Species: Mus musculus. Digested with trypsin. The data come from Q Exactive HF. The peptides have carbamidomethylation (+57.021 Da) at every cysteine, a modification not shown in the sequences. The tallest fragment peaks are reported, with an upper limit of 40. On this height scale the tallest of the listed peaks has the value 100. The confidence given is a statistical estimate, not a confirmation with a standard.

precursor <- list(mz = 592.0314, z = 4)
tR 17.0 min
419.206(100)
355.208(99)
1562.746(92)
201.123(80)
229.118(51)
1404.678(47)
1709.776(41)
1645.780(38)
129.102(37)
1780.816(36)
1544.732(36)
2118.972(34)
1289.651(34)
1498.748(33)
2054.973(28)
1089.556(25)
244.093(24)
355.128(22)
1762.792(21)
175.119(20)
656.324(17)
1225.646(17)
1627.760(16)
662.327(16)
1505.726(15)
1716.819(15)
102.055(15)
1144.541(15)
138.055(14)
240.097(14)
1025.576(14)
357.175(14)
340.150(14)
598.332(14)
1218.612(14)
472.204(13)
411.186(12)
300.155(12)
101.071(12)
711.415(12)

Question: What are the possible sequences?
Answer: VEQDLAM[+15.9949]GTDAEGEKIKDPM[+15.9949]R
Chance of being right: 99%

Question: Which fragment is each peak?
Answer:
m/z 101.071: imm(Q)
m/z 102.055: imm(E)
m/z 175.119: y1+
m/z 201.123: a2+
m/z 229.118: b2+
m/z 244.093: internal QD
m/z 300.155: internal DLA
m/z 340.150: b3-NH3+
m/z 355.208: y3-CH4SO+
m/z 357.175: b3+
m/z 419.206: y3+
m/z 472.204: b4+
m/z 598.332: y5-CH4SO+
m/z 656.324: b6+
m/z 662.327: y5+
m/z 711.415: y6-CH4SO+
m/z 1025.576: y9-CH4SO+
m/z 1218.612: y10+
m/z 1225.646: y11-CH4SO+
m/z 1289.651: y11+
m/z 1404.678: y12+
m/z 1498.748: y14-CH4SO+
m/z 1505.726: y13+
m/z 1544.732: y14-H2O+
m/z 1562.746: y14+
m/z 1645.780: y15-CH4SO+
m/z 1709.776: y15+
m/z 1716.819: y16-CH4SO+
m/z 1762.792: y16-H2O+
m/z 1780.816: y16+
m/z 2118.972: y19-H2O+

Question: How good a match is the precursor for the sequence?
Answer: The computed m/z is 592.0307; the error is therefore +1.2 ppm.

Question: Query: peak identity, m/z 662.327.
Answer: The peak at m/z 662.327 is y5+: the last 5 residues (KDPMR), charge 1+.

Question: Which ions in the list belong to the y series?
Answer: y1, y3, y5, y10, y11, y12, y13, y14, y15 and y16.

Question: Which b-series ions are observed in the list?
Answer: b2, b3, b4 and b6.